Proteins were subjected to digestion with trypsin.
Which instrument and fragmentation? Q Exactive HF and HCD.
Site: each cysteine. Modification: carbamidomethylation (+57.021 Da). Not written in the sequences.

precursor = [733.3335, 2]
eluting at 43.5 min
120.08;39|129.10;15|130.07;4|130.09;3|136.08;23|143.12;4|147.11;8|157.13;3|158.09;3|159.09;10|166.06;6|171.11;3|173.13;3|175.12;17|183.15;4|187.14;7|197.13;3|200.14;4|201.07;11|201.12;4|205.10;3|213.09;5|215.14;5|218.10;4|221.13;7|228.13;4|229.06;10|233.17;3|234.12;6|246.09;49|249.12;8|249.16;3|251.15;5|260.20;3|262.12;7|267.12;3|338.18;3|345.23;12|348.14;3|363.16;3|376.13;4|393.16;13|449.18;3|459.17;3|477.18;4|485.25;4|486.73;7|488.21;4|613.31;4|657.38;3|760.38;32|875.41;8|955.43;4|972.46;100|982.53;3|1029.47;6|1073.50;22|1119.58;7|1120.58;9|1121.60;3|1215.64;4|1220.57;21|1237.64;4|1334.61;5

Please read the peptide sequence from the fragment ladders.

The 2+ precursor at m/z 733.3335 corresponds to a neutral mass of 1464.652 Da.

y series from the C-terminal end, starting value H2O + H+ (19.018):
y1 175.12: +156.10 = R
y2 338.18: +163.06 = Y
y3 485.25: +147.07 = F
y4 613.31: +128.06 = Q
y5 760.38: +147.07 = F
y6 875.41: +115.03 = D
y7 972.46: +97.05 = P
y8 1073.50: +101.04 = T
y9 1220.57: +147.07 = F
y10 1334.61: +114.04 = N
The gap from the last y ion to the whole peptide (MH+) is 131.05, which corresponds to M

In the b series, reading runs from the N-terminus and begins at a proton (1.007):
b2 246.09: +245.08 = perhaps M + N (order unknown)
b3 393.16: +147.07 = F

Peptide: MNFTPDFQFYR | calculated mass: 1464.650 Da.

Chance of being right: 0.99
Ion assignments: y1 = 175.12, y2 = 338.18, y3 = 485.25, y4 = 613.31, y5 = 760.38, y6 = 875.41, y7 = 972.46, y7^2+ = 486.73, y8 = 1073.50, y9 = 1220.57, y10 = 1334.61, b2 = 246.09, b3 = 393.16, y1-NH3 = 158.09, y7-NH3 = 955.43, b2-NH3 = 229.06, b3-NH3 = 376.13, b4-NH3 = 477.18, a2 = 218.10, internal PD = 213.09, internal FT-CO = 221.13, internal NF-CO = 234.12, internal FT = 249.12, internal NF = 262.12, internal NFT = 363.16, internal PDFQ = 488.21, immonium F = 120.08, immonium Y = 136.08